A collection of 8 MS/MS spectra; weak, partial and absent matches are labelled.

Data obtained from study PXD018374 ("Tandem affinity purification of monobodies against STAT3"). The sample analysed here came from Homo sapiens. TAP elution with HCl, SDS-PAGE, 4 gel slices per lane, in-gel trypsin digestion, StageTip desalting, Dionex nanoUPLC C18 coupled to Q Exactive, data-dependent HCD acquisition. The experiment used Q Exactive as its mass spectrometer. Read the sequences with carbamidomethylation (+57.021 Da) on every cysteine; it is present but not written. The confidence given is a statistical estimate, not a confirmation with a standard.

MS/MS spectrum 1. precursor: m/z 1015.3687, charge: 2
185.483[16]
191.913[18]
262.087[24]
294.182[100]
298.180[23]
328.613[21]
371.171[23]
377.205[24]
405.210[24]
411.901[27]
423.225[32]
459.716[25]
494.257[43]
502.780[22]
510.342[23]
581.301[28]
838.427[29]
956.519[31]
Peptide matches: no confident match

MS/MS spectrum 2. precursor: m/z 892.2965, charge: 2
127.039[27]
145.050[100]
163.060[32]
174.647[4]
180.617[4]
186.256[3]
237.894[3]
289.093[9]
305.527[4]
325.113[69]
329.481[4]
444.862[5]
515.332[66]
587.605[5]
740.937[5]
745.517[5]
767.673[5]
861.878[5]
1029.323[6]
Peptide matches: unknown

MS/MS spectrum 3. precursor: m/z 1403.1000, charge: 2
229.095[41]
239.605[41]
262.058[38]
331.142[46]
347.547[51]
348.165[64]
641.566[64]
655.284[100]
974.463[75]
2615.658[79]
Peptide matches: unknown

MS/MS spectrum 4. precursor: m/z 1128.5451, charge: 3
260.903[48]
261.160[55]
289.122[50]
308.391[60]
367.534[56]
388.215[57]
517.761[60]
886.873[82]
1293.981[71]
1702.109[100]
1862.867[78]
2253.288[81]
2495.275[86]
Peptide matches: no confident match

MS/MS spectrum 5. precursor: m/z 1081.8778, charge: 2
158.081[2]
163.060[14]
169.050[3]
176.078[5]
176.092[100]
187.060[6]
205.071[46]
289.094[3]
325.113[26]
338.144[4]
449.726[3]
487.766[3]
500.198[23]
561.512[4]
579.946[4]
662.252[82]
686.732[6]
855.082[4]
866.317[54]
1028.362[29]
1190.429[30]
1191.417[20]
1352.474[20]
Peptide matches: not identified

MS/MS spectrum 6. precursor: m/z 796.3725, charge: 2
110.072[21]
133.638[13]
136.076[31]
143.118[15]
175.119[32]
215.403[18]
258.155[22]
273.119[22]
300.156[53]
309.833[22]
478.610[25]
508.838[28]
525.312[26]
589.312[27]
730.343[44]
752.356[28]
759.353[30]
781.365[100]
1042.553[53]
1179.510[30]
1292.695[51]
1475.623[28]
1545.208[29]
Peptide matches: unidentified

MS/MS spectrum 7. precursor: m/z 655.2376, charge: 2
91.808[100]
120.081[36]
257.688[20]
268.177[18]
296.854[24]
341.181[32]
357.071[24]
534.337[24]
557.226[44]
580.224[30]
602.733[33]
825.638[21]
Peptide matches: unknown

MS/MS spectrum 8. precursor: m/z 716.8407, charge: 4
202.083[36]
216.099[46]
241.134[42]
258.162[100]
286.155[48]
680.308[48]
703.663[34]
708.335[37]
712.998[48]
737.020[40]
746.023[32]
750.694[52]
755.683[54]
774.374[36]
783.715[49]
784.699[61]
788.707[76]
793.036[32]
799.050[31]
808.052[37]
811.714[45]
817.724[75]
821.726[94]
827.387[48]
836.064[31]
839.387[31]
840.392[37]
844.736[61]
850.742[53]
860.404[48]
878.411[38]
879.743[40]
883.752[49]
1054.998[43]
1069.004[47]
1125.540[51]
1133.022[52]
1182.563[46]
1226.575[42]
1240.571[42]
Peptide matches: none found